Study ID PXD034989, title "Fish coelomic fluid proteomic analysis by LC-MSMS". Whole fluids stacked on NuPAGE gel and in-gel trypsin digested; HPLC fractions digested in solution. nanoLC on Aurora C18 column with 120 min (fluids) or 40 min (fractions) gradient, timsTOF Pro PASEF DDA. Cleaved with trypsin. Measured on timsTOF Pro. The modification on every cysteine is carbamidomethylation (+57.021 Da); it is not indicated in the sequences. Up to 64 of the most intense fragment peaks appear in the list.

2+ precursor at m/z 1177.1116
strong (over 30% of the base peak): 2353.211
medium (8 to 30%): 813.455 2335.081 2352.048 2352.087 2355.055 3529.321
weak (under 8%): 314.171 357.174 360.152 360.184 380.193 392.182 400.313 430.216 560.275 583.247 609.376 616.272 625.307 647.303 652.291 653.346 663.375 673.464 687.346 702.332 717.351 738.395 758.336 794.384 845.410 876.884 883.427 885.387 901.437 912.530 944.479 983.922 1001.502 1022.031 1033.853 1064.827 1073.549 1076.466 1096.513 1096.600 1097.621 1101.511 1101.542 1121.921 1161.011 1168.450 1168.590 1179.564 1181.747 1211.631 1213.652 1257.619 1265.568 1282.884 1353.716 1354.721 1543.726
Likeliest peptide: EALLGGCTVVAADPSVPNVQVTR, probability 90%
Modifications: only the fixed ones; Chemical formula: C100H169N29O34S; Theoretical neutral mass: 2352.2107 Da; Share of listed intensity explained: 40%; Backbone bonds with an ion: 7 of 22; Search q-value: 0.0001; Residues whose order the peaks leave open: E1-L3, L4-V9, P14-S15, P17-R23
Interpreted peaks: 314.17 b3 | 813.46 y7 | 883.43 b9-H2O | 901.44 b9 | 912.53 y8 | 1096.60 y10 | 1168.59 precursor-NH3++ | 1211.63 y11 | 1257.62 b13 | 1353.72 y13 | 1354.72 y13 isotope | 2353.21 precursor